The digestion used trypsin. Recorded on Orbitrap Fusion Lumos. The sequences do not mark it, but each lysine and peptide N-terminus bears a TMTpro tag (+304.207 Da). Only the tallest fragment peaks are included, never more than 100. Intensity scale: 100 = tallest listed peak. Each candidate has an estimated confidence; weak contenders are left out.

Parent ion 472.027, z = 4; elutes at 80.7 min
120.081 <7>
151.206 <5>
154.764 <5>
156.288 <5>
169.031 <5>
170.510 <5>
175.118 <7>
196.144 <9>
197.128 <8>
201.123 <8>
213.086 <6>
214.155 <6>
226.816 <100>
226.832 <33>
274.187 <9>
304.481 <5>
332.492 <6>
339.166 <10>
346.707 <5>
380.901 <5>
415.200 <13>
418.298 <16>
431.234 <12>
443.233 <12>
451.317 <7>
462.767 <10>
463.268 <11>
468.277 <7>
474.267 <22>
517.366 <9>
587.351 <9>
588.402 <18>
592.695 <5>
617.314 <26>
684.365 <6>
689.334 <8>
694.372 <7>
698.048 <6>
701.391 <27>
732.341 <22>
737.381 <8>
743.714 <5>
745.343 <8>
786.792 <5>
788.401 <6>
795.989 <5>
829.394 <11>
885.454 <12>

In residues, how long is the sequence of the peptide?
The peptide has 14 residues.

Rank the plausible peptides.
LVAIDIAPVDYHVR (prob. 99%)

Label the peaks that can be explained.
175.118 y1, 274.187 y2, 418.298 b1, 443.233 y7++, 517.366 b2, 588.402 b3, 689.334 y5, 788.401 y6, 885.454 y7

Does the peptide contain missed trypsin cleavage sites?
It has none.

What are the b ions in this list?
b1, b2 and b3.

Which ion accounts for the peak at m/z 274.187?
The ion y2 accounts for m/z 274.187: the last 2 residues (VR), charge 1+.

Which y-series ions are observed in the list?
y1, y2, y5, y6 and y7.